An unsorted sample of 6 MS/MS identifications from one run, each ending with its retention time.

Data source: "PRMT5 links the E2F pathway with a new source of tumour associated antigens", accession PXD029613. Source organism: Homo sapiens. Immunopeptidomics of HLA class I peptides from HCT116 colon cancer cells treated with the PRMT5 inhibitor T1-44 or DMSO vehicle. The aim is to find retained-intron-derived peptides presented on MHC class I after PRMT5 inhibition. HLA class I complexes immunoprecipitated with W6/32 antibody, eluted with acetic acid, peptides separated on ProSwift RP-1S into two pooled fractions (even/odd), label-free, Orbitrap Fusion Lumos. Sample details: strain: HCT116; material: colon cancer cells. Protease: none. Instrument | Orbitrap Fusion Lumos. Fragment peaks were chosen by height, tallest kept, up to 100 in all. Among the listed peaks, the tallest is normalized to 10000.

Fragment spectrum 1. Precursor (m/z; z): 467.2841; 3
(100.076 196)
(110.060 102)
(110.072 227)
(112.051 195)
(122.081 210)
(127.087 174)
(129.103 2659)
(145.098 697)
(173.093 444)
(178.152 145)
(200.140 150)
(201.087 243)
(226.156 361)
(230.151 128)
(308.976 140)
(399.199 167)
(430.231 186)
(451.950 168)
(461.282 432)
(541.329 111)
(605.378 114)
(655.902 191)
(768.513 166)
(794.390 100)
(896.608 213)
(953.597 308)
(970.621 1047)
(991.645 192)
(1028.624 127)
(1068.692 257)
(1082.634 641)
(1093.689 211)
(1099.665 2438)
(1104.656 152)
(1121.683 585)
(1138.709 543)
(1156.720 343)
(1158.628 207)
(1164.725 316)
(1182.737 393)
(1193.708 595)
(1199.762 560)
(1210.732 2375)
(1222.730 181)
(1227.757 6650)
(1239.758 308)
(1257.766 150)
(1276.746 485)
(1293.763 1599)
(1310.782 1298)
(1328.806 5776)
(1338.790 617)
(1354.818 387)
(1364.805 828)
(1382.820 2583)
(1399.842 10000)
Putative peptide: ATKELRKLKNQA, probability 99%
Fragment ions: 1399.842 is parent, 1227.757 is y10, 1328.806 is y11, 1099.665 is y9, 1210.732 is y10-17, 1293.763 is b11-17, 970.621 is y8, 145.098 is a2, 1082.634 is y9-17, 173.093 is b2, 461.282 is parent-18^3, 1182.737 is b10, 1164.725 is b10-18, 953.597 is y8-17, 1068.692 is b9, 201.087 is y2-17, 655.902 is b11^2, 430.231 is b4, 230.151 is int TK, 605.378 is y10-18^2, 541.329 is y9-18^2
Elution time: 25.0 minutes

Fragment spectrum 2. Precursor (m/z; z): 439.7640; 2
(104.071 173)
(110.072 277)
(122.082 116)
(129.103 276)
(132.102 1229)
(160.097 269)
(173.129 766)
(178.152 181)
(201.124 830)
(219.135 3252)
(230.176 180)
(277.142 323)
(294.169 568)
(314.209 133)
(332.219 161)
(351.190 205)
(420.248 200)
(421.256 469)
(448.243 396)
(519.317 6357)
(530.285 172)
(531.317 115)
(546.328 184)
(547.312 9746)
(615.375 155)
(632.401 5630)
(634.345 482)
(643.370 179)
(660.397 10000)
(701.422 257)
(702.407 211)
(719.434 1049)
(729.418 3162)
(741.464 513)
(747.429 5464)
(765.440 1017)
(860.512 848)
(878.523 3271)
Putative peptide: HRGPVLSL, probability 99%
Fragment ions: 660.397 is b6, 547.312 is b5, 519.317 is a5, 632.401 is a6, 747.429 is b7, 878.523 is parent, 219.135 is y2, 729.418 is b7-18, 132.102 is y1, 719.434 is a7, 201.124 is y2-18, 294.169 is b2, 741.464 is y7, 448.243 is b4, 277.142 is b2-17, 110.072 is immonium H, 351.190 is b3, 420.248 is a4, 643.370 is b6-17, 530.285 is b5-17, 332.219 is y3, 314.209 is y3-18
Elution time: 40.7 minutes

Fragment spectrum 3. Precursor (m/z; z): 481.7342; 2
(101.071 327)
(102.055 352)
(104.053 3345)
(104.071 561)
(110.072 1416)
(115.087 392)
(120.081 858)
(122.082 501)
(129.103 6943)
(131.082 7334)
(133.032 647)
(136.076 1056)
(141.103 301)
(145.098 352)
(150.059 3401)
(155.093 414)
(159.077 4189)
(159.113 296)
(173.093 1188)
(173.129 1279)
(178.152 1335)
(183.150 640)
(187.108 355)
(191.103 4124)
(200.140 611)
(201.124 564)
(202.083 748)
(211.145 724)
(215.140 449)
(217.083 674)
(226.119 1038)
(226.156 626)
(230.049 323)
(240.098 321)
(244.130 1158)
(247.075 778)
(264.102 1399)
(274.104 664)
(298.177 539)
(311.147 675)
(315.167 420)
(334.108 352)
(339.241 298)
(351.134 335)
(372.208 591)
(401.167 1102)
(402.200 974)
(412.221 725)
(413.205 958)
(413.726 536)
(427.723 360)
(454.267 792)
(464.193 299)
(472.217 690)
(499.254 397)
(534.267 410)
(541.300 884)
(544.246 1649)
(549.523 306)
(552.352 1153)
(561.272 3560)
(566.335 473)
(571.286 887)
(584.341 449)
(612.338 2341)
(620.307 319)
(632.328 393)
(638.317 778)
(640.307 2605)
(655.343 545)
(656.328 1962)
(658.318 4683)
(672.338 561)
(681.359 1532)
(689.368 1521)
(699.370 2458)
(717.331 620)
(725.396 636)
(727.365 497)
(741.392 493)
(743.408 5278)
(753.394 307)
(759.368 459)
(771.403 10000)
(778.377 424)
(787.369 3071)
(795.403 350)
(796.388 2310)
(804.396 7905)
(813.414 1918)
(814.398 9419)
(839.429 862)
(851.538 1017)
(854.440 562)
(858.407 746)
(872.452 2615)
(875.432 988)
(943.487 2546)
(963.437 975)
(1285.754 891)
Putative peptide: SADKPLSNM, probability 99%
Fragment ions: 804.396 is y7, 131.082 is a2, 159.077 is b2, 561.272 is y5, 150.059 is y1, 104.053 is immonium M, 787.369 is y7-17, 699.370 is b7, 612.338 is b6, 796.388 is b8-17, 813.414 is b8, 544.246 is y5-17, 681.359 is b7-18, 689.368 is y6, 264.102 is y2, 875.432 is y8, 402.200 is b4, 454.267 is int DKPL, 247.075 is y2-17, 858.407 is y8-17, 412.221 is int ADKP, 274.104 is b3, 672.338 is y6-17, 298.177 is int PLS, 584.341 is a6, 315.167 is int ADK, 499.254 is b5, 334.108 is y3-17, 795.403 is b8-18, 351.134 is y3, 339.241 is int KPL
Elution time: 37.5 minutes

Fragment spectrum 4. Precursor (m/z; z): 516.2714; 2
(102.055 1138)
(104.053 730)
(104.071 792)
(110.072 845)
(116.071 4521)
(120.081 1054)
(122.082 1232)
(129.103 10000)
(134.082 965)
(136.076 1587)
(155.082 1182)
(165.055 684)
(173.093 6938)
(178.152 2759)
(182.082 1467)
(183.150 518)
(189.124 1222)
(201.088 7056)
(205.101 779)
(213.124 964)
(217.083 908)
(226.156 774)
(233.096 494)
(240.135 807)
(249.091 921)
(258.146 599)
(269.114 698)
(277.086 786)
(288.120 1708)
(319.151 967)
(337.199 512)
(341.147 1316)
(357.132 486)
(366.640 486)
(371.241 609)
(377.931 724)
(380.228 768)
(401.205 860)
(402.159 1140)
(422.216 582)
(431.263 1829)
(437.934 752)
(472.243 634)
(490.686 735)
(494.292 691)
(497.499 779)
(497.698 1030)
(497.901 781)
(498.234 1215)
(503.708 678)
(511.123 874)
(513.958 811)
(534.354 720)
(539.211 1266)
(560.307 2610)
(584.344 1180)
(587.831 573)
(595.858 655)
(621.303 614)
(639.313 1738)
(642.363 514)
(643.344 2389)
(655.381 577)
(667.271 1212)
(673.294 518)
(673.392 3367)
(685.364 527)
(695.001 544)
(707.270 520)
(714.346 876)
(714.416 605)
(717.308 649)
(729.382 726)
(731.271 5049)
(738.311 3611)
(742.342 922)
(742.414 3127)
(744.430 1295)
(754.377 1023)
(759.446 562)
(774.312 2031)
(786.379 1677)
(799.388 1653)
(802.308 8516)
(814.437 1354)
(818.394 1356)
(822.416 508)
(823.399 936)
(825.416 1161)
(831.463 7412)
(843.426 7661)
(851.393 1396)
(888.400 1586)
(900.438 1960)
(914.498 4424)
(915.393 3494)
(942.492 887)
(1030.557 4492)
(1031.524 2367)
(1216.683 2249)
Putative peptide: AESALEKNVA, probability 99%
Fragment ions: 843.426 is b8, 831.463 is y8, 201.088 is b2, 173.093 is a2, 914.498 is a9, 673.392 is y6, 560.307 is y5, 431.263 is y4, 288.120 is b3, 814.437 is y8-17, 341.147 is b4-18, 744.430 is y7, 189.124 is y2, 825.416 is b8-18, 102.055 is immonium E, 942.492 is b9, 401.205 is int ESAL, 729.382 is b7, 472.243 is b5, 422.216 is b8^2, 655.381 is y6-18, 337.199 is y6^2
Elution time: 34.8 minutes

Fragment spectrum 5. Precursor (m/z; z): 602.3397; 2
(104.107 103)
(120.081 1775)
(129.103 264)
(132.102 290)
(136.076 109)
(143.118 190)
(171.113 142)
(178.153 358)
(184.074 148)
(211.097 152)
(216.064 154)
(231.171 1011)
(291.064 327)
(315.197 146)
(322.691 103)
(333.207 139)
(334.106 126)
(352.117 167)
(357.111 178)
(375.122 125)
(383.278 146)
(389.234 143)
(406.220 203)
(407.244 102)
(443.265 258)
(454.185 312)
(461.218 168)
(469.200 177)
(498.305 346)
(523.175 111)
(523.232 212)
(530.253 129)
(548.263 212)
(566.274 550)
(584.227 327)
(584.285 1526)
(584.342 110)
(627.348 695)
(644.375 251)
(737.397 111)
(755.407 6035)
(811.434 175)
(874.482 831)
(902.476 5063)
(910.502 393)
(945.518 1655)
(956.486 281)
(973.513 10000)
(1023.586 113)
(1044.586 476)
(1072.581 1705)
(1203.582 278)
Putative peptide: RLLDEQFAVL, probability 99%
Fragment ions: 973.513 is b8, 755.407 is b6, 902.476 is b7, 120.081 is immonium F, 1072.581 is b9, 945.518 is a8, 231.171 is y2, 874.482 is a7, 627.348 is b5, 1044.586 is a9, 498.305 is b4, 132.102 is y1, 956.486 is b8-17, 143.118 is int AV-28, 383.278 is b3, 171.113 is int AV, 737.397 is b6-18
Elution time: 75.8 minutes

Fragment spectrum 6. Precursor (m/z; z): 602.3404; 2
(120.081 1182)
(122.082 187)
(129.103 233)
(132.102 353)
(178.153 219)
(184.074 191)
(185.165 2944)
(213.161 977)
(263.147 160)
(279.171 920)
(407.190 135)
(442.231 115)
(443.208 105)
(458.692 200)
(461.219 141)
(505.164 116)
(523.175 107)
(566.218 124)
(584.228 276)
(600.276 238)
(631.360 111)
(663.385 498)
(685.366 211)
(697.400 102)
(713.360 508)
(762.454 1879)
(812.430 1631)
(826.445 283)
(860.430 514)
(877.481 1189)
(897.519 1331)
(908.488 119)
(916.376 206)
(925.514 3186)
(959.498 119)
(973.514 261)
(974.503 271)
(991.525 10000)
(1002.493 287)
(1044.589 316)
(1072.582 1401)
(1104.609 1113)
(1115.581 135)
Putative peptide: VINDVRDIFL, probability 99%
Fragment ions: 991.525 is y8, 925.514 is b8, 185.165 is a2, 762.454 is y6, 812.430 is b7, 1072.582 is b9, 897.519 is a8, 877.481 is y7, 120.081 is immonium F, 1104.609 is y9, 213.161 is b2, 279.171 is y2, 663.385 is y5, 132.102 is y1, 1044.589 is a9, 974.503 is y8-17, 973.514 is y8-18, 908.488 is b8-17, 442.231 is b4, 697.400 is b6
Elution time: 78.5 minutes